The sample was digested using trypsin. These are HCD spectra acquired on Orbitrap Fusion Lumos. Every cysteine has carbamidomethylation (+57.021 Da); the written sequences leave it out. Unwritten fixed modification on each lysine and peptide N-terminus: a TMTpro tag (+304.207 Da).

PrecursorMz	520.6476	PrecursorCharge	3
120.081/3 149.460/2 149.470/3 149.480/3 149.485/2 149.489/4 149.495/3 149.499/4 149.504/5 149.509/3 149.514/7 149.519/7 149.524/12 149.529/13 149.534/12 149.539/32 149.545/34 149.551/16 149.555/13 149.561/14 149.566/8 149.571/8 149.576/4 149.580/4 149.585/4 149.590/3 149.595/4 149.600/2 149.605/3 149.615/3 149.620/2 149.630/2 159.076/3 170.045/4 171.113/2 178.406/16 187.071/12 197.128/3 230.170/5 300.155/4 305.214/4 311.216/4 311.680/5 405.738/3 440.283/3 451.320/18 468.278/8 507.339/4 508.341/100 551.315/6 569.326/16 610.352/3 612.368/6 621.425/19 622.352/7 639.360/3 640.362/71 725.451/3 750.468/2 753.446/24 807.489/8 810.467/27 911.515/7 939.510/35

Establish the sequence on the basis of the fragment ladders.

Precursor: m/z 520.6476; charge: 3+; neutral mass: 1558.921 Da.

The y-ion series, read from the C-terminus, with a start of 19.018 (water plus a proton):
y1 451.320: +432.302 = K(+304.21)
y2 508.341: +57.021 = G
y3 621.425: +113.084 = L/I
y4 750.468: +129.043 = E
y5 807.489: +57.021 = G
Difference between MH+ and the last y ion: 752.44 = a gap of unknown composition

Stepping through the b ions from the N-terminus, beginning from a proton (1.007):
b1 468.278: +467.271 = Y with the terminal +304.21
b2 569.326: +101.048 = T
b3 640.362: +71.036 = A
b4 753.446: +113.084 = L/I
b5 810.467: +57.021 = G
b6 939.510: +129.043 = E
Beyond the last b ion, up to the whole peptide (MH+, less water): 602.41 = a gap of unknown composition

Matched peptide: YTAIGELGK. Calculated mass: 1558.922 Da. These steps cannot tell L from I.

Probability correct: 99%
Matched peaks: y(1) at 451.320, y(2) at 508.341, y(3) at 621.425, y(3)^2 at 311.216, y(4) at 750.468, y(5) at 807.489, b(1) at 468.278, b(2) at 569.326, b(3) at 640.362, b(4) at 753.446, b(5) at 810.467, b(6) at 939.510, b(2)-H2O at 551.315, b(3)-H2O at 622.352, a(1) at 440.283, a(3) at 612.368, a(4) at 725.451, a(6) at 911.515, int(GE-CO) at 159.076, int(IG) at 171.113, int(GE) at 187.071, int(IGE) at 300.155, whole tag at 305.214